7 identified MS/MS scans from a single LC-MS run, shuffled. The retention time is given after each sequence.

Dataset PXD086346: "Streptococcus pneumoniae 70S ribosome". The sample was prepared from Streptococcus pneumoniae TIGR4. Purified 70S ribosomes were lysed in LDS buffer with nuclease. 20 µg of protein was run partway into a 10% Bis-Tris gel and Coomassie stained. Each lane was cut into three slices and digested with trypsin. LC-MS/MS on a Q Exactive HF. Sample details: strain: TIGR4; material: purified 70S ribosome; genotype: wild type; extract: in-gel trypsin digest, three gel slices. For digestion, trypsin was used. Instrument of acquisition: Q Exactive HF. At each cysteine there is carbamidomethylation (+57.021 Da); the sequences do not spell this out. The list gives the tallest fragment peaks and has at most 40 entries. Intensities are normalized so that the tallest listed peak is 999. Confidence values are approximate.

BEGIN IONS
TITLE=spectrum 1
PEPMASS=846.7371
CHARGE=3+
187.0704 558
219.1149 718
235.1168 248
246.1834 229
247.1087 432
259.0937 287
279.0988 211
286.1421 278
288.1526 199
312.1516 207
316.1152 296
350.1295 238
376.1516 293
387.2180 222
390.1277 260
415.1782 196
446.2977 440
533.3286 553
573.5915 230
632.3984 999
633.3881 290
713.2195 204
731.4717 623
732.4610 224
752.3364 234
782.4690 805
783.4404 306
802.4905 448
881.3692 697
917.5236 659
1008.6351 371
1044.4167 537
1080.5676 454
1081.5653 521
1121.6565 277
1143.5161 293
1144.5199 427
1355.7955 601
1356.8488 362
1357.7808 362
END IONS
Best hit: KAEYMEEYVGEEYDAVVSSIVK (confidence 0.99)
Peak labels:
m/z 246.1834: y2
m/z 286.1421: internal VGE
m/z 312.1516: b5(2+)
m/z 316.1152: internal GEE
m/z 446.2977: y4
m/z 533.3286: y5
m/z 632.3984: y6
m/z 731.4717: y7
m/z 752.3364: b6
m/z 802.4905: y8
m/z 881.3692: b7
m/z 917.5236: y9
m/z 1044.4167: b8
m/z 1143.5161: b9
Recorded at 89.2 min

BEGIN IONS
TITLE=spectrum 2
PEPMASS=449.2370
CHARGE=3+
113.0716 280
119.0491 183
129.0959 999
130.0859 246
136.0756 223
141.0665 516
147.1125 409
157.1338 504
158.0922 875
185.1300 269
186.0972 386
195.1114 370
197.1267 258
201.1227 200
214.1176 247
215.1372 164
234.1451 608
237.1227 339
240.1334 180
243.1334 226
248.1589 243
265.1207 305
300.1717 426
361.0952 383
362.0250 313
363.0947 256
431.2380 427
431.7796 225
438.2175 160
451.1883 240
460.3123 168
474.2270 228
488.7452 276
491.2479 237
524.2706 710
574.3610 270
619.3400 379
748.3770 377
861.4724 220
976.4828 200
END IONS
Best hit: NALADLEKQESK (confidence 0.99)
Peak labels:
m/z 130.0859: y1-NH3
m/z 147.1125: y1
m/z 157.1338: internal AL-CO
m/z 158.0922: a2
m/z 185.1300: internal AL
m/z 215.1372: internal LE-CO
m/z 234.1451: y2
m/z 237.1227: y4-H2O(2+)
m/z 243.1334: internal LE
m/z 431.2380: y7(2+)
m/z 474.2270: y4-NH3
m/z 488.7452: y8(2+)
m/z 491.2479: y4
m/z 524.2706: y9(2+)
m/z 619.3400: y5
m/z 748.3770: y6
m/z 861.4724: y7
m/z 976.4828: y8
Recorded at 50.9 min

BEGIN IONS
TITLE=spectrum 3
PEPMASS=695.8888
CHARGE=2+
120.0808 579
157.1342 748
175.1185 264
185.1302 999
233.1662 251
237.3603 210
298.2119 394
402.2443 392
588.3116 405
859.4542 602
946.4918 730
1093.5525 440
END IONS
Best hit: AILFSGTIADNLR (confidence 0.99)
Peak labels:
m/z 120.0808: imm. F
m/z 157.1342: a2
m/z 175.1185: y1
m/z 185.1302: b2
m/z 298.2119: b3
m/z 402.2443: y3
m/z 588.3116: y5
m/z 859.4542: y8
m/z 946.4918: y9
m/z 1093.5525: y10
Recorded at 74.4 min

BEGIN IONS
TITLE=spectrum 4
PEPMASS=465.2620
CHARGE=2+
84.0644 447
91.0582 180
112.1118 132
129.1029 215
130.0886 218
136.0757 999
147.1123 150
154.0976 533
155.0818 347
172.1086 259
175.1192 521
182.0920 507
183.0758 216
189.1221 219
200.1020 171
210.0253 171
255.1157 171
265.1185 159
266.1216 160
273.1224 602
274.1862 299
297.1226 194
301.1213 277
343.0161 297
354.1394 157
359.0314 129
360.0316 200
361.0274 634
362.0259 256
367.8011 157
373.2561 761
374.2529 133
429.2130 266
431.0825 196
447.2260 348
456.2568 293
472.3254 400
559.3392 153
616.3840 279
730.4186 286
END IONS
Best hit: QANGSVVVR (confidence 0.99)
Peak labels:
m/z 172.1086: a2
m/z 175.1192: y1
m/z 182.0920: b2-H2O
m/z 183.0758: b2-NH3
m/z 200.1020: b2
m/z 274.1862: y2
m/z 297.1226: b3-NH3
m/z 354.1394: b4-NH3
m/z 373.2561: y3
m/z 456.2568: prec-H2O(2+)
m/z 472.3254: y4
m/z 616.3840: y6
m/z 730.4186: y7
Recorded at 14.7 min

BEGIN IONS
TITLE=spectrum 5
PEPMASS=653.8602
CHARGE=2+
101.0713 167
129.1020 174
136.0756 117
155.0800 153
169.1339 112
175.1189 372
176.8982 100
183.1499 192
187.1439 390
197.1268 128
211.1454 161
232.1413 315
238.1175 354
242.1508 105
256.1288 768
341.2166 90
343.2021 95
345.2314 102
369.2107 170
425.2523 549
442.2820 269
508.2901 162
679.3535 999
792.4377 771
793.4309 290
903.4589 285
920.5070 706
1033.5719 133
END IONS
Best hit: ATTIQLGNYIGR (confidence 0.99)
Peak labels:
m/z 101.0713: imm. Q
m/z 136.0756: imm. Y
m/z 155.0800: b2-H2O
m/z 175.1189: y1
m/z 232.1413: y2
m/z 242.1508: internal IQ
m/z 256.1288: b3-H2O
m/z 369.2107: b4-H2O
m/z 508.2901: y4
m/z 679.3535: y6
m/z 792.4377: y7
m/z 903.4589: y8-NH3
m/z 920.5070: y8
m/z 1033.5719: y9
Recorded at 62.5 min

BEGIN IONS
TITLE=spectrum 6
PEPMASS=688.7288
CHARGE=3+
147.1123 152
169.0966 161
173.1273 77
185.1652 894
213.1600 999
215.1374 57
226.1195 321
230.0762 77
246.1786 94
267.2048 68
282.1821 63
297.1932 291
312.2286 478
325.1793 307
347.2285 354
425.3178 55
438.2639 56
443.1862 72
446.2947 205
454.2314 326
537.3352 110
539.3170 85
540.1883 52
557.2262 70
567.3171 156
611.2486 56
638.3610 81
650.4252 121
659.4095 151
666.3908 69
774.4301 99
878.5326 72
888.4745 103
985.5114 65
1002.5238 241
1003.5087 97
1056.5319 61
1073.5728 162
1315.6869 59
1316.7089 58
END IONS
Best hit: VIVLPAGVELANNDNVVTVK (confidence 0.99)
Peak labels:
m/z 147.1123: y1
m/z 169.0966: internal PA
m/z 185.1652: a2
m/z 213.1600: b2
m/z 215.1374: y4-NH3(2+)
m/z 226.1195: internal PAG
m/z 230.0762: internal ND
m/z 246.1786: y2
m/z 282.1821: internal LPA
m/z 312.2286: b3
m/z 347.2285: y3
m/z 425.3178: b4
m/z 443.1862: internal NDNV
m/z 446.2947: y4
m/z 454.2314: internal PAGVE
m/z 567.3171: internal PAGVEL
m/z 650.4252: b7
m/z 659.4095: y6
m/z 774.4301: y7
m/z 878.5326: b9
m/z 888.4745: y8
m/z 985.5114: y9-NH3
m/z 1002.5238: y9
m/z 1056.5319: y10-NH3
m/z 1073.5728: y10
m/z 1315.6869: y12
Recorded at 74.7 min

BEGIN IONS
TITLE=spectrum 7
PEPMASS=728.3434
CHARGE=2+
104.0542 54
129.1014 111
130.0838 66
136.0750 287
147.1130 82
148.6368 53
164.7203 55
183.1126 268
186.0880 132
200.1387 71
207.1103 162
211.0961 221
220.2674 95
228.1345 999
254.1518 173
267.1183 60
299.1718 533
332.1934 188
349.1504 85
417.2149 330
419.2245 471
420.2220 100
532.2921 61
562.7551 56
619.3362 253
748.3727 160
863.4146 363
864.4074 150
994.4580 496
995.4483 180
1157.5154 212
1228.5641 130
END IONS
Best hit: LNAYMDESISGQK (confidence 0.99)
Peak labels:
m/z 104.0542: imm. M
m/z 129.1014: y1-H2O
m/z 130.0838: y1-NH3
m/z 136.0750: imm. Y
m/z 147.1130: y1
m/z 186.0880: internal NA
m/z 200.1387: a2
m/z 228.1345: b2
m/z 299.1718: b3
m/z 332.1934: y3
m/z 349.1504: internal NAY
m/z 419.2245: y4
m/z 619.3362: y6
m/z 863.4146: y8
m/z 994.4580: y9
m/z 1157.5154: y10
m/z 1228.5641: y11
Recorded at 49.1 min